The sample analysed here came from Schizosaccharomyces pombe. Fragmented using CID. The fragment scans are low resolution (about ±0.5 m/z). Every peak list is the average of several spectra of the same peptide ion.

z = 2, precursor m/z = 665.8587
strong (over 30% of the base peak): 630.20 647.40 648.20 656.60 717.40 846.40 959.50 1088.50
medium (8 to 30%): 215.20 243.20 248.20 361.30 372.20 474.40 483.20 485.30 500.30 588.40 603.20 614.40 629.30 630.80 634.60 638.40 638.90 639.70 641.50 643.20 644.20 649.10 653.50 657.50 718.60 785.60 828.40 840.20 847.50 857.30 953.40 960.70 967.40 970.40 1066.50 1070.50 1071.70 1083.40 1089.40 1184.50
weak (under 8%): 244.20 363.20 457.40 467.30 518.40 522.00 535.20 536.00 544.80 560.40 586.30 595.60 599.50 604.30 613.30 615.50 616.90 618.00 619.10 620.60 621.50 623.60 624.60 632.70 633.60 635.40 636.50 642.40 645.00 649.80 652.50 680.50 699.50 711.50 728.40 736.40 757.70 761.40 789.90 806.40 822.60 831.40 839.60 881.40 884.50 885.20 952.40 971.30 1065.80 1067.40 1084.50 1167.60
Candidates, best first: {"LEEIENELLTK": "99%"}
Modifications: none
Molecular formula: C58H99N13O22
Monoisotopic mass: 1329.7028 Da
Bonds covered: 9 of 10
Residues whose order the peaks leave open: L1-E2
Matched peaks:
- 215.20: a2
- 243.20: b2
- 248.20: y2
- 361.30: y3
- 372.20: b3
- 467.30: b4-H2O
- 474.40: y4
- 485.30: b4
- 603.20: y5
- 604.30: y5 iso1
- 614.40: b5
- 615.50: b5 iso1
- 656.60: parent-H2O²⁺
- 699.50: y6-H2O
- 717.40: y6
- 718.60: y6 iso1
- 728.40: b6
- 828.40: y7-H2O
- 846.40: y7
- 847.50: y7 iso1
- 857.30: b7
- 952.40: b8-H2O
- 953.40: b8-NH3
- 959.50: y8
- 970.40: b8
- 971.30: b8 iso1
- 1066.50: b9-NH3
- 1067.40: b9-NH3 iso1
- 1070.50: y9-H2O
- 1071.70: y9-H2O iso1
- 1083.40: b9
- 1084.50: b9 iso1
- 1088.50: y9
- 1089.40: y9 iso1
- 1167.60: b10-NH3
- 1184.50: b10